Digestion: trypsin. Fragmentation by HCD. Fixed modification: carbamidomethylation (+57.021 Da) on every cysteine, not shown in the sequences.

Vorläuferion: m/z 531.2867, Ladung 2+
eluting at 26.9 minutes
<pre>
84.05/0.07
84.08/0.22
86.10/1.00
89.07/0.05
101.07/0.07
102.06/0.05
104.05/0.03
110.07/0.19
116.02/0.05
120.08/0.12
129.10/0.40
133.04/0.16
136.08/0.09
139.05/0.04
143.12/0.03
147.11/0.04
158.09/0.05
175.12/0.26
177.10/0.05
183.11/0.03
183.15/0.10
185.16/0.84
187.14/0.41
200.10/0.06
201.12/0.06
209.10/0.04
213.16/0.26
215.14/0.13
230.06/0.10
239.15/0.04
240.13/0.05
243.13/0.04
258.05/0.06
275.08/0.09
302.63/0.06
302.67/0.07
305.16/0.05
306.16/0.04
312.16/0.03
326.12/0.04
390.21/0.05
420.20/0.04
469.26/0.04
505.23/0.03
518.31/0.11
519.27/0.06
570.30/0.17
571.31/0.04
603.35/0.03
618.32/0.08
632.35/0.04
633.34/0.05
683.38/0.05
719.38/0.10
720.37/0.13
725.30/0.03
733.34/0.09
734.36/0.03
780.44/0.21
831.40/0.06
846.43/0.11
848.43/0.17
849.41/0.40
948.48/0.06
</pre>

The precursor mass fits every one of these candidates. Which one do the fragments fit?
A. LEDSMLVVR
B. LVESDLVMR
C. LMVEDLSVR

It's B: LVESDLVMR. In terms of matched b and y ions, the counts are 3 for A, 8 for B and 2 for C.

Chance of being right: 99%
Ion assignments:
  84.05 immonium E-H2O
  86.10 immonium L/I
  102.06 immonium E
  104.05 immonium M
  158.09 y1-NH3
  175.12 y1
  185.16 a2
  213.16 b2
  306.16 y2
  518.31 y4
  633.34 y5
  720.37 y6
  831.40 y7-H2O
  849.41 y7
  948.48 y8